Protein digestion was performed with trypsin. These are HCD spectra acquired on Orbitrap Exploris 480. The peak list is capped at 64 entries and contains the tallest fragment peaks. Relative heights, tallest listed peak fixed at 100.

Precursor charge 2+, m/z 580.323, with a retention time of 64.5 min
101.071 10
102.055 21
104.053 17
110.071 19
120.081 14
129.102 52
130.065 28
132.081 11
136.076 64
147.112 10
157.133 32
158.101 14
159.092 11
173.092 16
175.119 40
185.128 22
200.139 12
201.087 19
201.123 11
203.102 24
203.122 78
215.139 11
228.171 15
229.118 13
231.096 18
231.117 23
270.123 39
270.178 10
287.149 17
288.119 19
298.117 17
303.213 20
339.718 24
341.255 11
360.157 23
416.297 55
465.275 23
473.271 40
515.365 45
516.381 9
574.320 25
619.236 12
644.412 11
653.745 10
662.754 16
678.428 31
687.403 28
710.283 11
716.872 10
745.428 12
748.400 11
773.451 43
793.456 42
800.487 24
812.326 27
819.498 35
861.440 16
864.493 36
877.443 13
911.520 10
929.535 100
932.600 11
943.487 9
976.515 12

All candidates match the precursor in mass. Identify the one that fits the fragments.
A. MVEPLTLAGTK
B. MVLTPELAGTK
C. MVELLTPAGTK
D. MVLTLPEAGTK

C
Looking at matched b and y ions, we get 6 for A, 4 for B, 9 for C and 4 for D.

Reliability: very high, 99%
Labelled peaks: [(147.112, "y1 +K"), (473.271, "y5"), (574.320, "y6 +T"), (687.403, "y7 +L"), (800.487, "y8 +L"), (929.535, "y9 +E"), (465.275, "y9++"), (231.117, "b2 +MV"), (360.157, "b3 +E"), (129.102, "y1-H2O"), (911.520, "y9-H2O"), (203.122, "a2"), (102.055, "immonium E"), (104.053, "immonium M")]
Probable co-eluting peptide: QWAEENEHAC[+57.0215]SLADYVIKR, 4+, precursor 580.53. Ions: y1 175.119, y2 303.213, y3 416.297, y4 515.365, y5 678.428, y6 793.456, y7 864.493